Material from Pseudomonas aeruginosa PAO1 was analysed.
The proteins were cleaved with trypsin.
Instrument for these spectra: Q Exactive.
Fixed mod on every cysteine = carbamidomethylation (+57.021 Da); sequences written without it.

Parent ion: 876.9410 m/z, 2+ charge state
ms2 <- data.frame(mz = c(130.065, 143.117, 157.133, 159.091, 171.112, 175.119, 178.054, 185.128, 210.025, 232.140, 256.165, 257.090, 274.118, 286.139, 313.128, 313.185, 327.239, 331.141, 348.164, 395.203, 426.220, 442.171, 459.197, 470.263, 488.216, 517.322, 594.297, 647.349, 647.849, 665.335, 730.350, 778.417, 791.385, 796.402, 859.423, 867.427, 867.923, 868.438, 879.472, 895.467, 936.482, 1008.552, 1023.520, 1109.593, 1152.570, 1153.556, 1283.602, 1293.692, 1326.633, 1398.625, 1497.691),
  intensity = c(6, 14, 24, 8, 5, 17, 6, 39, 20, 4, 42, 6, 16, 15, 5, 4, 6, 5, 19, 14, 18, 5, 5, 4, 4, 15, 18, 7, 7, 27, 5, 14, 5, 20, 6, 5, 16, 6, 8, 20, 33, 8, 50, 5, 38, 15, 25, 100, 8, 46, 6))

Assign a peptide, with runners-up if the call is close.
AIAVDMESGTIAAQGYR (prob. 90%)

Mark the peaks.
143.117 = AV-CO internal | 157.133 = a2 | 171.112 = AV internal | 175.119 = y1 | 185.128 = b2 | 256.165 = b3 | 286.139 = AVD internal | 395.203 = y3 | 470.263 = b5 | 594.297 = y5 | 665.335 = y6 | 730.350 = b7 | 778.417 = y7 | 867.923 = prec-H2O++ | 879.472 = y8 | 936.482 = y9 | 1023.520 = y10 | 1152.570 = y11 | 1283.602 = y12 | 1398.625 = y13 | 1497.691 = y14